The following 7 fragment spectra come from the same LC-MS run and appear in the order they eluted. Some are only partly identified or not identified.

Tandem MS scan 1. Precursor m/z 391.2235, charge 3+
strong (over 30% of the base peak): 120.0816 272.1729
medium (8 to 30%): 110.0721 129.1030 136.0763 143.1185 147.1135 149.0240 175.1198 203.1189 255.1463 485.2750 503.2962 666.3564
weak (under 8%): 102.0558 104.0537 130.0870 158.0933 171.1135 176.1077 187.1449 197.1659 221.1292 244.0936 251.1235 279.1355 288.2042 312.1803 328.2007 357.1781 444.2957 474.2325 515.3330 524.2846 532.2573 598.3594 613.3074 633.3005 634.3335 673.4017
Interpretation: KINELVSDPR isolated at M+1
Assignment confidence: confident
Bond coverage: 5 of 9
Residues the ladder does not order: K1-E4, S7-D8
Peak annotations:
y1: 175.12
y2: 272.17
y4: 474.23
b4: 485.28
b5: 598.36
y1-NH3: 158.09
y2-NH3: 255.15
int INE: 357.18
immonium E: 102.06

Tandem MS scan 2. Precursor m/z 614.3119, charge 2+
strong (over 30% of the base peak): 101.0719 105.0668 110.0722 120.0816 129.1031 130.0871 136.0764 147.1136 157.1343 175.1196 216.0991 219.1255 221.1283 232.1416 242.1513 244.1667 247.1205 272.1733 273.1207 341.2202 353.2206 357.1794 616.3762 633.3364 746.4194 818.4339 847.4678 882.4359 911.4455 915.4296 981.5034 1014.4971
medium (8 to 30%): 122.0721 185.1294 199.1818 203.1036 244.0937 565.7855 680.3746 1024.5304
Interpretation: TTISC[Carbamidomethyl]NIYVR isolated at M+1
Assignment confidence: tentative
Peak annotations:
y1: 175.12
y7: 911.45
y8: 1024.53
b2: 203.10
immonium Y: 136.08

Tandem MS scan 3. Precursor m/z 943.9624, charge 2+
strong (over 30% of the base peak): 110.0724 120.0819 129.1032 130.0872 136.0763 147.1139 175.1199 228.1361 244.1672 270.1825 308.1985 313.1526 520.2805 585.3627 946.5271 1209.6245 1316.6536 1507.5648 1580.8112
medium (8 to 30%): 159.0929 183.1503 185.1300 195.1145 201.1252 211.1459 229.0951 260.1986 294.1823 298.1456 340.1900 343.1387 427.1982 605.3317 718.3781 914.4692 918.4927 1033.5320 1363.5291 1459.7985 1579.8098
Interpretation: INNNNPWDSLNENTIK isolated at M+1
Assignment confidence: fairly confident
Bond coverage: 7 of 15
Residues the ladder does not order: I1-N2, P6-W7, S9-L10, N11-T14
Peak annotations:
y1: 147.11
y2: 260.20
y6: 718.38
y8: 918.49
y9: 1033.53
y11: 1316.65
b2: 228.14
y1-H2O: 129.10
y1-NH3: 130.09
int NNN: 343.14
immonium W: 159.09

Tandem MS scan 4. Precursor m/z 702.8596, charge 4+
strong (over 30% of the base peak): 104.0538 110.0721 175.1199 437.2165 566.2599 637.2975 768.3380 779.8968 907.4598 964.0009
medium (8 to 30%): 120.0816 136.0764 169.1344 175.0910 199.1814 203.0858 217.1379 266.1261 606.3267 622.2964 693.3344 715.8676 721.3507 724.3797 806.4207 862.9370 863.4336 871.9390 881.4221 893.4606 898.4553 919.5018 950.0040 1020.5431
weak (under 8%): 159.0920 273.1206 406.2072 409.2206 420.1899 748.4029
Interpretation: LADHGQAILC[Carbamidomethyl]TIHQPSALIMAEFDR isolated at M+1
Assignment confidence: confident
Bond coverage: 14 of 24
Residues the ladder does not order: L1-H4, G5-Q6, C10-H13, P15-S16, E22-D24
Peak annotations:
y1: 175.12
y4: 566.26
y5: 637.30
y6: 768.34
y7: 881.42
b4: 437.22
b6: 622.30
b7: 693.33
b8: 806.42
b9: 919.50
b13(2+): 715.87
b14(2+): 779.90
b16(2+): 871.94
b17(2+): 907.46
b18(2+): 964.00
b19(2+): 1020.54
b20(3+): 724.38
y2-NH3: 273.12
y3-NH3: 420.19
b16-H2O(2+): 862.94
b16-NH3(2+): 863.43
b17-H2O(2+): 898.46
a4: 409.22
int MA-CO: 175.09
int MA: 203.09
int HQ: 266.13
immonium M: 104.05
immonium H: 110.07
immonium F: 120.08

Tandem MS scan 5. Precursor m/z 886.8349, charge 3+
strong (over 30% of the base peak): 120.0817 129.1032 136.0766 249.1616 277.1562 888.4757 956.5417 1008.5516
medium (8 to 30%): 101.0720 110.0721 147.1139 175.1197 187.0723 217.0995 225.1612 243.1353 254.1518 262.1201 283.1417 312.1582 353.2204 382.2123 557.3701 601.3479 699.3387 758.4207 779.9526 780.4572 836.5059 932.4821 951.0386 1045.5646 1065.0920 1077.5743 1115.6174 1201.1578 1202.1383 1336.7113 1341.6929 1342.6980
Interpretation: YLIEAGVPANVLQLVHLKPEDNPK isolated at M+1
Assignment confidence: tentative
Peak annotations:
y1: 147.11
y6: 699.34
y9: 1077.57
y17(2+): 956.54
b2: 277.16
y1-H2O: 129.10
a2: 249.16
int GVP: 254.15
int PAN: 283.14
int VPAN: 382.21
immonium Q: 101.07
immonium H: 110.07
immonium Y: 136.08

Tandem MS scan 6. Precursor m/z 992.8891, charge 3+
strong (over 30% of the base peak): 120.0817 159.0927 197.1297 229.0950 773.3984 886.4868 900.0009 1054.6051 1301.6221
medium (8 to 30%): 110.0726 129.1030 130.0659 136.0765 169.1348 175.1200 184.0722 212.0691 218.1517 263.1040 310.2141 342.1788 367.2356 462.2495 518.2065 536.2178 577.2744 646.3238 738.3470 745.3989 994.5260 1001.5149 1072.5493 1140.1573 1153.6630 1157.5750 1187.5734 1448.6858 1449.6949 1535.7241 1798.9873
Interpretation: NNLNELGIPVIPNPSHIVPVLVGNAADAK isolated at M+1
Assignment confidence: fairly confident
Bond coverage: 8 of 28
Residues the ladder does not order: N4-I11, P12-I17, P19-L21, G23-D27, A28-K29
Peak annotations:
y2: 218.15
y7: 646.32
y8: 745.40
y11: 1054.61
y12: 1153.66
y18: 1798.99
y18(2+): 900.00
b2: 229.10
b3: 342.18
y1-H2O: 129.10
b2-NH3: 212.07
b7-NH3: 738.35
int IPV: 310.21
int GIPV: 367.24
immonium H: 110.07

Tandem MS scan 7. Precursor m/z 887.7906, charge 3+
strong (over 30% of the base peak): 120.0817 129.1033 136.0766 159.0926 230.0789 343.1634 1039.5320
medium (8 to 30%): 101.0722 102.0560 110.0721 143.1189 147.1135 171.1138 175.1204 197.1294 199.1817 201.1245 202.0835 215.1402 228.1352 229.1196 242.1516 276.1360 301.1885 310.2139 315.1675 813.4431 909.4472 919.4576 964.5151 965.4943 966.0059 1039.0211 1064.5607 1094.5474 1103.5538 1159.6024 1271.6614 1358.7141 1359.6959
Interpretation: NDLLQFLDETLSSENKHELSSLK isolated at M+1
Assignment confidence: fairly confident
Bond coverage: 8 of 22
Residues the ladder does not order: N1-D2, L4-Q5, L7-L11, S13-K16, H17-L22
Peak annotations:
y1: 147.11
y7: 813.44
y11: 1271.66
y12: 1358.71
y17(2+): 965.49
y18(2+): 1039.02
y20(2+): 1159.60
b2: 230.08
b3: 343.16
y1-H2O: 129.10
y19-NH3(2+): 1094.55
a2: 202.08
a3: 315.17
int TL-H2O: 197.13
int LS: 201.12
int TL: 215.14
int DL: 229.12
int LQ: 242.15
int QF: 276.14
immonium Q: 101.07
immonium E: 102.06
immonium H: 110.07
immonium F: 120.08
y18(2+)+i: 1039.53

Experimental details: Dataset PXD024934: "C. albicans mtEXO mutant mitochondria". The origin of the sample is Candida albicans. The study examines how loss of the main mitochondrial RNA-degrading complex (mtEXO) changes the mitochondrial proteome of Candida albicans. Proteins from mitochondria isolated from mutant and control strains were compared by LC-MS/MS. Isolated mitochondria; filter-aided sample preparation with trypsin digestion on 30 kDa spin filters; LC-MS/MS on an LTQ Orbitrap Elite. Sample details: material: isolated mitochondria; extract: FASP trypsin digest. Proteolytic enzyme: trypsin. Spectra were recorded on LTQ Orbitrap Elite using HCD fragmentation.